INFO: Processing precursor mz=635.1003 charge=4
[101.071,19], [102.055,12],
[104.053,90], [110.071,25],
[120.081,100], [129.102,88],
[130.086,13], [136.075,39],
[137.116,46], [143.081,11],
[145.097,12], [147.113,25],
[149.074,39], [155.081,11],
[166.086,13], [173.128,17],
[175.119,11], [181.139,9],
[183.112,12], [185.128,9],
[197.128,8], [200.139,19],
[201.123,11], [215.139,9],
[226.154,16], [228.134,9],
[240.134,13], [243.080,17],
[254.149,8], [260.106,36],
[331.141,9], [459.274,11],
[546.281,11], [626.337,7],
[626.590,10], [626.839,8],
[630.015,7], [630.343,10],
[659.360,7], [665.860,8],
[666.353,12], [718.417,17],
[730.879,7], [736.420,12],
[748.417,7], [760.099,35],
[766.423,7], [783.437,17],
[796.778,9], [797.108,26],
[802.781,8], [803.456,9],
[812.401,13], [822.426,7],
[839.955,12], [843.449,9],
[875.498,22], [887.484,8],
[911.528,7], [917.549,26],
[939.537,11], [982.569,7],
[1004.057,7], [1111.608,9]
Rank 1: MQASIEKGGSLPKVEAKFINYVK
ID confidence: confident
Next best: none in contention
Precursor mass error: -0.1 ppm
Intensity explained: 61%
Source protein: Nucleophosmin (NPM1, P06748)
Location: 251-273
Neutral mass: 2536.372 Da
Order not fixed by the main ion series: S4-I5, G8-L11, P12-V14, F18-V22
Peaks accounted for: 101.071 Q immonium; 102.055 E immonium; 104.053 M immonium; 120.081 F immonium; 129.102 y1-H2O; 130.086 y1-NH3; 136.075 Y immonium; 147.113 y1; 173.128 int. SI-CO; 183.112 int. SI-H2O; 200.139 int. AK; 201.123 int. SI; 226.154 int. PK; 228.134 int. IN; 243.080 b2-NH3; 260.106 b2; 331.141 b3; 718.417 y12++; 736.420 y20+++; 760.099 y21+++; 766.423 y6-NH3; 783.437 y6; 802.781 y22+++; 875.498 y16++; 911.528 y7; 939.537 y17++; 982.569 y8; 1004.057 y18++; 1111.608 y9

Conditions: Species: Homo sapiens. The sample: material: cell lysate; method: SILAC, Q Exactive; silac pair: MCF-10A vs MCF-7. Digestion was done with trypsin. Frag. method: HCD.